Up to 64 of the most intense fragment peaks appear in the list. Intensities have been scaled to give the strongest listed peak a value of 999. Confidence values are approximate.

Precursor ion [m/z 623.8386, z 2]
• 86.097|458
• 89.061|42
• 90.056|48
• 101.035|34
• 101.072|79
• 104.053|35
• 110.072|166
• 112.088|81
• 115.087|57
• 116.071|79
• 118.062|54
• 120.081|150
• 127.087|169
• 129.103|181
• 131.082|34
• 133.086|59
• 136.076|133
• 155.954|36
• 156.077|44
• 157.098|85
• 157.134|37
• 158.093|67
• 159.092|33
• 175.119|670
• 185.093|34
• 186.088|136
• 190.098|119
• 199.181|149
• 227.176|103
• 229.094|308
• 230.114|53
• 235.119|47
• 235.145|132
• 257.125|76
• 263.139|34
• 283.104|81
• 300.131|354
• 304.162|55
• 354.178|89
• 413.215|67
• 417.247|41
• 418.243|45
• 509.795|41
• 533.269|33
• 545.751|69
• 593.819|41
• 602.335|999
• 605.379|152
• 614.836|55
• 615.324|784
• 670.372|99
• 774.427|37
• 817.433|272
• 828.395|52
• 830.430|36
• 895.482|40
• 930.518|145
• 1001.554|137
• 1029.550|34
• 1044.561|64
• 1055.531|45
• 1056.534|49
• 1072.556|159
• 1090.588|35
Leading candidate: [Carbamyl]-GQALFNRIER
Est. probability: 90%
Molecular formula: C53H87N19O16 | Calculated mass: 1245.6578 Da | Precursor mass error: +3.9 ppm | Explained intensity: 52% | Backbone bonds with an ion: 7 of 9 | From protein: Enoyl-CoA hydratase-isomerase (paaF, A0A0S4KRS3) | Protein positions: 83-92 | Taxon: Candidatus Nitrospira | Neutral mass: 1245.663 Da
Ion assignments:
immonium L/I 86.097
b1 101.035
immonium Q 101.072
immonium R-NH3 112.088
immonium F 120.081
y1-NH3 158.093
y1 175.119
b2 229.094
b3-NH3 283.104
b3 300.131
y2 304.162
b4 413.215
y3 417.247
y8++ 509.795
p-H2O++ 614.836
p-NH3++ 615.324
y6-NH3 817.433
b7 830.430
y7-NH3 930.518
y8-NH3 1001.554
a9 1044.561
b9-NH3 1055.531
b9-NH3 isotope 1056.534
b9 1072.556

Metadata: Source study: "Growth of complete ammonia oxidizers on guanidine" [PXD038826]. Derived from Candidatus Nitrospira inopinata. The proteins underwent trypsin digestion. Instrument used: Q Exactive HF. Fragmentation used: HCD.